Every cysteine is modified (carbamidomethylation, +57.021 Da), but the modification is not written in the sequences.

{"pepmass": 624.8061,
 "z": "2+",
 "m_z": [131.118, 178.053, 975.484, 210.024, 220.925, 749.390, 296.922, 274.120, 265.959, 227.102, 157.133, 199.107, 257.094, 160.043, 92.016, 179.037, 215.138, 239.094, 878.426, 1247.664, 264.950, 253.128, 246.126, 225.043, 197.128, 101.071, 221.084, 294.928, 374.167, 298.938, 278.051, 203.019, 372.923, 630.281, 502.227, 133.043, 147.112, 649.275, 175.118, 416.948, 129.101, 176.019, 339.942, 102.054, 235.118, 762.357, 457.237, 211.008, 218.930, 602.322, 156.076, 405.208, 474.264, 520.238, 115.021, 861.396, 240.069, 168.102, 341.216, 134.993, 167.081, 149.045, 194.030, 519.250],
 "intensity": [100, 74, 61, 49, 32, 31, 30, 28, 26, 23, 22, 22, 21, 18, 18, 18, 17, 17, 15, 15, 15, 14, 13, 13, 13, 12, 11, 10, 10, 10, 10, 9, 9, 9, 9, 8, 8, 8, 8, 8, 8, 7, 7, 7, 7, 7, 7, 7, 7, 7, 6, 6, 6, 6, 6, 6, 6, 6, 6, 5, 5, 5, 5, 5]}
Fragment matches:
147.112,y1 +K
474.264,y4 +QQA
602.322,y5 +Q
749.390,y6 +F
878.426,y7 +E
975.484,y8 +P
274.120,b2 +LC
129.101,y1-H2O
457.237,y4-NH3
246.126,a2
101.071,Imm-Q
102.054,Imm-E
133.043,Imm-C(cam)
Call: LCPEFQQQAK
Probability: 99%
Modifications: only the fixed ones
Molecular formula: C54H85N15O17S
Calculated mass: 1247.5969 Da
Mass error: +0.6 ppm
Matched intensity: 21%
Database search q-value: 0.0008
Species: Mus musculus
Neutral mass: 1247.598 Da
Termini: one end was not made by the enzyme
Order taken from the database: L1-C2, Q7-A9

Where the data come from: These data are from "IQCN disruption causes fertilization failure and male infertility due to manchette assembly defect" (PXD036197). Sample: Mus musculus. Experimental condition: strain: C57BL/6J; material: testis; time: 8 weeks of age; extract: calmodulin immunoprecipitation eluate. Proteolysis: trypsin. Measurements were performed with Q Exactive HF as the instrument. Fragments with a clear isotope pattern were recalculated as singly charged ions.